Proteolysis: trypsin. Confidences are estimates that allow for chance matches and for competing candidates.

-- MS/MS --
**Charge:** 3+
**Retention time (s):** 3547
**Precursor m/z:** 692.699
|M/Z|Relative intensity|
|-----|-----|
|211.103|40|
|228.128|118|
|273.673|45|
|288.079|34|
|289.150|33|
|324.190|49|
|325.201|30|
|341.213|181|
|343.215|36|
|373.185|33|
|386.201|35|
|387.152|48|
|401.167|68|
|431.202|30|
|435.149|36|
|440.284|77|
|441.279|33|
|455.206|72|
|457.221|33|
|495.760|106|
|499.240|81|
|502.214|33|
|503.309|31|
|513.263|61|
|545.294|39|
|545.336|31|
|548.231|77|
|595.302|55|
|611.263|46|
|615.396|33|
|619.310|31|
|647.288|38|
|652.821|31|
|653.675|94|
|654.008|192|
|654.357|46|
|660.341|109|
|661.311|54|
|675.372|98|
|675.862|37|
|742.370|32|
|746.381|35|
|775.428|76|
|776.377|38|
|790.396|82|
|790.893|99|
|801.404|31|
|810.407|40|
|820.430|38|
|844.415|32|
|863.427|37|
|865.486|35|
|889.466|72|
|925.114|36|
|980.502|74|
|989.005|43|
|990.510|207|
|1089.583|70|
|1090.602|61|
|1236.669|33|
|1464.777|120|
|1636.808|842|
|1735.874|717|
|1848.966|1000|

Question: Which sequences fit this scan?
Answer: VQLVGDDLFVTNTERLEK [confident, 99%]

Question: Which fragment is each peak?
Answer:
- y16, 1848.966
- y14, 1636.808
- y15, 1735.874
- y8, 990.510
- b3, 341.213
- y12, 1464.777
- y8²⁺, 495.760
- y13²⁺+i, 790.893
- y11²⁺, 675.372
- y13²⁺, 790.396
- b4, 440.284
- y6, 775.428
- y17-NH3²⁺, 980.502
- y7, 889.466
- y9, 1089.583
- internal GDDL, 401.167
- b6-NH3, 595.302
- b3-NH3, 324.190
- internal VGDD, 387.152
- y17²⁺, 989.005
- b2-NH3, 211.103
- y9²⁺, 545.294
- internal GDD, 288.079
- y4, 545.336